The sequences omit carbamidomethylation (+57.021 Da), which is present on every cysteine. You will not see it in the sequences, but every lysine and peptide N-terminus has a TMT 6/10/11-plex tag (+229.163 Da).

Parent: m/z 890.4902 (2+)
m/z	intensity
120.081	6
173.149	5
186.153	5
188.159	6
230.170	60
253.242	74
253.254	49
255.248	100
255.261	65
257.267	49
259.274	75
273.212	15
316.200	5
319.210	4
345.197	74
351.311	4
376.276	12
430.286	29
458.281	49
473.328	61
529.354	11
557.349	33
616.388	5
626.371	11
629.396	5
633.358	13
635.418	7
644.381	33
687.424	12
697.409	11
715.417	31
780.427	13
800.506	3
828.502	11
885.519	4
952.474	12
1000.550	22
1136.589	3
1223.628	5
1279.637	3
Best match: DLVSAIGDFCPK
Estimated confidence: confident, 99%
Also possible: none found
PTMs: only the fixed ones
Error: +0.9 ppm
Residues the ladder does not order: none
What each peak is: y1 +K = 376.28, y2 +P = 473.33, y3 +C = 633.36, y4 +F = 780.43, y6 +GD = 952.47, y8 +AI = 1136.59, y9 +S = 1223.63, b1 +D = 345.20, b2 +L = 458.28, b3 +V = 557.35, b4 +S = 644.38, b5 +A = 715.42, b6 +I = 828.50, b7 +G = 885.52, b8 +D = 1000.55, b4-H2O = 626.37, b5-H2O = 697.41, a2 = 430.29, a3 = 529.35, a4 = 616.39, a5 = 687.42, a6 = 800.51, imm. F = 120.08, intact tag = 230.17

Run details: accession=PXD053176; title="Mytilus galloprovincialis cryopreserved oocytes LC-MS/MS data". The sample derives from Mytilus galloprovincialis. Sample details: material: oocytes; multiplexed conditions: seawater control, DMSO 1.5 M, ethylene glycol 1.5 M, each cryoprotectant with flash freezing or monitored slow freezing; fraction: 5. Enzyme: trypsin. Mass spectrometer used: LTQ Orbitrap Elite.